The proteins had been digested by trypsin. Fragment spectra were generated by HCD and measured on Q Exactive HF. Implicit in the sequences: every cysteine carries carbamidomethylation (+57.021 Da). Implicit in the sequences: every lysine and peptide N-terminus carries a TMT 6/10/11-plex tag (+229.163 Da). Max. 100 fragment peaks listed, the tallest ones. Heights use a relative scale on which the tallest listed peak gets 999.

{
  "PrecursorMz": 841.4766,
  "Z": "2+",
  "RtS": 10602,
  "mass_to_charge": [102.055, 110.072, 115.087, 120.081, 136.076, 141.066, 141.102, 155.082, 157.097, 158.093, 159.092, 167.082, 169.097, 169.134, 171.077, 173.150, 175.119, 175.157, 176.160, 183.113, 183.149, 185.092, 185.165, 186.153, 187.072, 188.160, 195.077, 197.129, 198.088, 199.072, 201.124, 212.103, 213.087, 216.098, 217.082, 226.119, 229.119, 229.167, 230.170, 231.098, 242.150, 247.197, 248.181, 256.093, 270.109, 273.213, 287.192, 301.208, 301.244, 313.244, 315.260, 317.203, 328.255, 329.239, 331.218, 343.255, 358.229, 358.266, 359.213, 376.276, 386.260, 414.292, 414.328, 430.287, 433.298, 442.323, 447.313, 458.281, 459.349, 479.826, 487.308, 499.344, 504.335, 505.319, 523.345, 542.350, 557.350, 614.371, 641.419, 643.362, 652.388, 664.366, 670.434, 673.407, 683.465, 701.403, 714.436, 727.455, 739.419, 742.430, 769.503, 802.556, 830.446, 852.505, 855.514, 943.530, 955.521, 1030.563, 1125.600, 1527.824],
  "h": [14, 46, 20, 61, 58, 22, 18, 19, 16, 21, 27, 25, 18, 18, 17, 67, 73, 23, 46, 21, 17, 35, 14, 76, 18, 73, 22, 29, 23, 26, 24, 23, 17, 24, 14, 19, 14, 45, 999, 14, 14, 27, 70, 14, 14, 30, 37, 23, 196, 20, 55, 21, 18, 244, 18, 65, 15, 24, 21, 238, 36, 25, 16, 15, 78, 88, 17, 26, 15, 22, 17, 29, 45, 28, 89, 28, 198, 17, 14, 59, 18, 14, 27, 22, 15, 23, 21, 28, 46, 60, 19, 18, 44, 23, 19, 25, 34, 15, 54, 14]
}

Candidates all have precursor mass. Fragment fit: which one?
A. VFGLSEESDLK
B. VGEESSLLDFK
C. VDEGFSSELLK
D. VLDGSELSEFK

Answer: D (VLDGSELSEFK). b and y ions with a match: 2 for A, 4 for B, 2 for C and 14 for D.

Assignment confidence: high
Matched peaks: Imm-E (102.055); Imm-F (120.081); whole tag (230.170); a1 (301.244); b1 (329.239); y1-H2O (358.266); y1 (376.276); a2 (414.328); b2 (442.323); y2 (523.345); b3 (557.350); b4 (614.371); y3 (652.388); a5 (673.407); b5 (701.403); y4 (739.419); b6 (830.446); y5 (852.505); b7 (943.530); b8 (1030.563); y8 (1125.600)